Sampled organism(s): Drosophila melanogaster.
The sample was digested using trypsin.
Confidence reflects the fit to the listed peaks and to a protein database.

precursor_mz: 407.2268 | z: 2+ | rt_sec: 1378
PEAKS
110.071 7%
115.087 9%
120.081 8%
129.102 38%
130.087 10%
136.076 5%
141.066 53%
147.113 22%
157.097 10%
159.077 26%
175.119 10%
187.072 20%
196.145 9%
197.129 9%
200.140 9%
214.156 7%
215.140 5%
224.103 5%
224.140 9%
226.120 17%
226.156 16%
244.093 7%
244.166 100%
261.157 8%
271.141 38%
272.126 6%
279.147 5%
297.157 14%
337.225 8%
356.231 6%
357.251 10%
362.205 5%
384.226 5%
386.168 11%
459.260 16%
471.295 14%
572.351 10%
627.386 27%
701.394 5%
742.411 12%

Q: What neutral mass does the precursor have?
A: The value is 812.439 Da, the product of (m/z − 1.00728) and 2.

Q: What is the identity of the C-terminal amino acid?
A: That is lysine (K).

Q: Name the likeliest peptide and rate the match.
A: ADGVNLPK (99%)

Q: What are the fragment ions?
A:
147.113 y1
244.166 y2
357.251 y3
471.295 y4
627.386 y6
742.411 y7
187.072 b2
244.093 b3
129.102 y1-H2O
130.087 y1-NH3
226.156 y2-H2O
159.077 a2
157.097 internal-GV
271.141 internal-GVN
272.126 internal-DGV
384.226 internal-GVNL
386.168 internal-DGVN

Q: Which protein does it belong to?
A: Ergic53, isoform A (ergic53, Q9V3A8), residues 223 to 230.